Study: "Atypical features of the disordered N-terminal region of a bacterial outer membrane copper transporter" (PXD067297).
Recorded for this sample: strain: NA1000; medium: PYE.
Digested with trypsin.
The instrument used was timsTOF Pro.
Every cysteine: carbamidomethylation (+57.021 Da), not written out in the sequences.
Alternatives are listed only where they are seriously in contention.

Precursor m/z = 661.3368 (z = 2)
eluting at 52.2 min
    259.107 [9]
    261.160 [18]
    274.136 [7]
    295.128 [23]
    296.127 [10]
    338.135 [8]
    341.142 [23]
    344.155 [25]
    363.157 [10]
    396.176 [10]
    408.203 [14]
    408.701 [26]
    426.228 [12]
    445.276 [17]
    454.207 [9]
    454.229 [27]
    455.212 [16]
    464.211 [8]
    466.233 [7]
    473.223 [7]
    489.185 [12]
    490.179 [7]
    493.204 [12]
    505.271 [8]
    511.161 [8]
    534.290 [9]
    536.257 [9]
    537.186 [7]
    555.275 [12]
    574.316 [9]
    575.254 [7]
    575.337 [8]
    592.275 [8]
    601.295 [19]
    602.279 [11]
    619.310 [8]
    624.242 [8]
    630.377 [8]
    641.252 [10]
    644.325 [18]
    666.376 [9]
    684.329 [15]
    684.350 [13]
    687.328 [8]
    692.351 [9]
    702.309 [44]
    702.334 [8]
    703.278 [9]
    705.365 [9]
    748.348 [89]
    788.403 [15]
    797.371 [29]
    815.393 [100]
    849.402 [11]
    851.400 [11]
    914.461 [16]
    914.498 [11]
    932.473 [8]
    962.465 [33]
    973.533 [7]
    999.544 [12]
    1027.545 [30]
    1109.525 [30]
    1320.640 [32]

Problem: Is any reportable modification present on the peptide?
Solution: Modifications to report: none.

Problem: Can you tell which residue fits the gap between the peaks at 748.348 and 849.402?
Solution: The separation is 101.054, consistent with threonine (T) at residue mass 101.048.

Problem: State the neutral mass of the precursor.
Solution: By the relation M = (m/z − 1.00728) × 2, M is 1320.659 Da.

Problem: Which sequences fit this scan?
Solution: {"VLPYTPDQLFE": "very strong, 99%"}

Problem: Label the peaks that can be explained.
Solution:
295.128 → y2
748.348 → y6
849.402 → y7
1109.525 → y9
574.316 → b5
914.461 → b8
1027.545 → b9
999.544 → a9